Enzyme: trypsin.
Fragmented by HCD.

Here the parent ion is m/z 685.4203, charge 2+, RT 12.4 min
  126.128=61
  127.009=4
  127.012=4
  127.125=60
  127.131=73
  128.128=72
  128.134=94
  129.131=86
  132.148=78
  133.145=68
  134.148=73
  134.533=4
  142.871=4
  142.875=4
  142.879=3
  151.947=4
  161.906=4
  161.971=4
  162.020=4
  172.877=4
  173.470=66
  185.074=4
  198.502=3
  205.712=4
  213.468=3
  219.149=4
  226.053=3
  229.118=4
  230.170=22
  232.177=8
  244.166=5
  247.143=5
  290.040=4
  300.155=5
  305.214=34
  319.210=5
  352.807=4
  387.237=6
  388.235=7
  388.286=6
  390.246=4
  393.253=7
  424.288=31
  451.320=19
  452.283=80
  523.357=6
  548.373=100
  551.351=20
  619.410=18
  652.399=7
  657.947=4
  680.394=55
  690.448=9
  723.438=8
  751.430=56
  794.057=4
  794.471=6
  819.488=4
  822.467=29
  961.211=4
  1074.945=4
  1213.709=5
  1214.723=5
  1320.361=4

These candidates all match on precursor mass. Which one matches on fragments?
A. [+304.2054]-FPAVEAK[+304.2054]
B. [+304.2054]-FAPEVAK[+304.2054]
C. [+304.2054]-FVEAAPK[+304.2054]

Selected: C, [+304.2054]-FVEAAPK[+304.2054].

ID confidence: 99%
Interpreted peaks: y2 548.373, b1 452.283, b4 751.430, b3 680.394, tag ion 305.214, a1 424.288, b5 822.467, b2 551.351, y1 451.320, y3 619.410, y4 690.448, a4 723.438, a3 652.399, a5 794.471, a2 523.357, VEA internal 300.155, y5 819.488